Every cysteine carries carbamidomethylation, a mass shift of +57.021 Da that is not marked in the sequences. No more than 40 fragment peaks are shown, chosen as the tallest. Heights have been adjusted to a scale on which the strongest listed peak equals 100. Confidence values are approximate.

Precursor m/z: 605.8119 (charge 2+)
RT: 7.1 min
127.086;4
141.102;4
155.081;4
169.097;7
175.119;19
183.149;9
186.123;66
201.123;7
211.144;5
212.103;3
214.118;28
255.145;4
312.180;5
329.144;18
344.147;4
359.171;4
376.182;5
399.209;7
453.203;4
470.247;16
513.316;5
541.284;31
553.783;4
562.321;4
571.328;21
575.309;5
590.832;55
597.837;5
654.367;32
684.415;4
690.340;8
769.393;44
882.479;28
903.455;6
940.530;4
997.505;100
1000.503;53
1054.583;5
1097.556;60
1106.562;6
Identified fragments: {"y1": 175.119, "y2": 312.180, "y3": 399.209, "y4": 470.247, "y5": 541.284, "y6": 654.367, "y7": 769.393, "y8": 882.479, "y9": 997.505, "b2": 214.118, "b3": 329.144, "a2": 186.123, "int. DLD": 344.147}
Likeliest peptide: NVDLDLAASHR
Est. probability: 99%
PTMs: none
Mass error: -0.8 ppm
Intensity explained: 57%
Bonds covered: 9 of 10
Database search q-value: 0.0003
Neutral mass: 1209.609 Da
Residues whose order the peaks leave open: N1-V2

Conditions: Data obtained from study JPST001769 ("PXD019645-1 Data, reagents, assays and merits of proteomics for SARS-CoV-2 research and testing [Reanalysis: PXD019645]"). Digestion was done with trypsin. For these measurements the instrument was Orbitrap Fusion Lumos.